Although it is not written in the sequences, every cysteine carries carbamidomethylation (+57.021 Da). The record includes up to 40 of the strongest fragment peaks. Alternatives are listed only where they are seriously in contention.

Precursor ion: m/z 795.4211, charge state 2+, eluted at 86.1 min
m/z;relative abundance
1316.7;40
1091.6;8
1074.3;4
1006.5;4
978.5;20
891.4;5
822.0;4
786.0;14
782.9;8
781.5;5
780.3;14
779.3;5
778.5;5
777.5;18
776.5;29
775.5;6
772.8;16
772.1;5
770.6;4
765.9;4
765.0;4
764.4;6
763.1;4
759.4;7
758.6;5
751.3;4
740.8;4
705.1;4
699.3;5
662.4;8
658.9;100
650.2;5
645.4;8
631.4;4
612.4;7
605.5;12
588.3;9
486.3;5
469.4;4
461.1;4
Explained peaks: y5 at 631.4, y7 +FL at 891.4, y8 +S at 978.5, y9 +I at 1091.6, y11 +PQ at 1316.7, y11++ at 658.9, b5 at 612.4, b6 +S at 699.3
Interpretation: LCPQISFLDQQLK (very strong)
Chemical formula: C71H116N18O21S
Precursor error: -0.4 ppm
Matched intensity: 44%
Bond coverage: 5 of 12
Protein: Protein SHQ1 (SHQ1, P40486)
Position in protein: 331-343
Taxon: Saccharomyces cerevisiae
Stretches of unproven order: L1-C2, P3-Q4, F7-L8, D9-K13

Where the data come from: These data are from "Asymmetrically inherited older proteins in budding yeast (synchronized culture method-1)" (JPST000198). Source species: Saccharomyces cerevisiae. Recorded for this sample: material: daughter cells; treatment: alpha-factor synchronization; time: one cell cycle after G1 release; fraction: fraction 10. Enzymatic digestion was performed using trypsin. MS instrument: LTQ Orbitrap. Low-resolution MS/MS; allow 0.5 m/z on fragment masses.